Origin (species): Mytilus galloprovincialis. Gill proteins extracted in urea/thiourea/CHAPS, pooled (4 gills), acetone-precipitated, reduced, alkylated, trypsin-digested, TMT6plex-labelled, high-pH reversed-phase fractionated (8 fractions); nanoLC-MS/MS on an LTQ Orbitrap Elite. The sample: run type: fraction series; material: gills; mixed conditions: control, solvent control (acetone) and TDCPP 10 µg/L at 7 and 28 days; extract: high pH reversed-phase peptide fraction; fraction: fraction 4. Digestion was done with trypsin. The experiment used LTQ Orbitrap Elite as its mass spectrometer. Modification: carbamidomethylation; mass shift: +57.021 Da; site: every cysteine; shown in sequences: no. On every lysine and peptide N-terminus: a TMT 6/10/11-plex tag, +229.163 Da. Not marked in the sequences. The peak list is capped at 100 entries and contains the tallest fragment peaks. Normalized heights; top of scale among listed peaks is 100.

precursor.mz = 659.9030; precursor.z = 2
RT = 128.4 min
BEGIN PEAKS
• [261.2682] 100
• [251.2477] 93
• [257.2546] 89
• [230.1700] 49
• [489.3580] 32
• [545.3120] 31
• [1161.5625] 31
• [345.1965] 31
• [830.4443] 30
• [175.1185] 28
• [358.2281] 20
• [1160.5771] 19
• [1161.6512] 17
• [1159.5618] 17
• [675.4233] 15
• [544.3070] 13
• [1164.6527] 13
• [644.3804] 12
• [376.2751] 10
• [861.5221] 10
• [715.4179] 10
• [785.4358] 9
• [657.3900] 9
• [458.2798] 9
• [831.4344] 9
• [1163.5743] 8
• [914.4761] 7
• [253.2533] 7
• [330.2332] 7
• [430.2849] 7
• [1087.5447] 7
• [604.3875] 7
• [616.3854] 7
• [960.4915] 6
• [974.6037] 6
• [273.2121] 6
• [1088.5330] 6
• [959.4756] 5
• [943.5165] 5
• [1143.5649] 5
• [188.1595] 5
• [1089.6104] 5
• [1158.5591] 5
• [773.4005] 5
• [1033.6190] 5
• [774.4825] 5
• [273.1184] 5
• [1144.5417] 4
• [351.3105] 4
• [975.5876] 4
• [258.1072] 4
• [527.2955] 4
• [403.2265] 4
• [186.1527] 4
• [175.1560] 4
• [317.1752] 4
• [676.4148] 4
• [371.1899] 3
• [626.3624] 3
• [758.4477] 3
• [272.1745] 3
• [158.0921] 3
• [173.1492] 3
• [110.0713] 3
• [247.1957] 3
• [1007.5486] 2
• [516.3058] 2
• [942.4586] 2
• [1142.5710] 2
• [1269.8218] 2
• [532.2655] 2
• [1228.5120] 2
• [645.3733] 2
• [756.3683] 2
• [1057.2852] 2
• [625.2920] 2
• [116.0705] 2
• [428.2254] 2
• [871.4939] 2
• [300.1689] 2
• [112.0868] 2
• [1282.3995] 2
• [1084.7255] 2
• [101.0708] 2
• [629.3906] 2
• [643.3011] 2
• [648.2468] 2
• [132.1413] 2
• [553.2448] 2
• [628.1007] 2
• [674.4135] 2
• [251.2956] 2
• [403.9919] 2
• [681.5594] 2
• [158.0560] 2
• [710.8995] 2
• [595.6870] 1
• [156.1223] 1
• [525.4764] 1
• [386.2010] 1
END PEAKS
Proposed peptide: DLSVADLK (0.99)
Molecular formula: C53[13C]8H105N11[15N]2O18
Theoretical neutral mass: 1317.7910 Da
Precursor mass error: +0.4 ppm
Bond coverage: 7 of 7
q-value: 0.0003
Taxon: Mytilus galloprovincialis
Neutral mass: 1317.791 Da
Residues whose order the peaks leave open: none
Ion assignments:
376.2751 y1
489.3580 y2
604.3875 y3
675.4233 y4
861.5221 y6
974.6037 y7
345.1965 b1
458.2798 b2
545.3120 b3
644.3804 b4
715.4179 b5
830.4443 b6
430.2849 a2
616.3854 a4
230.1700 tag ion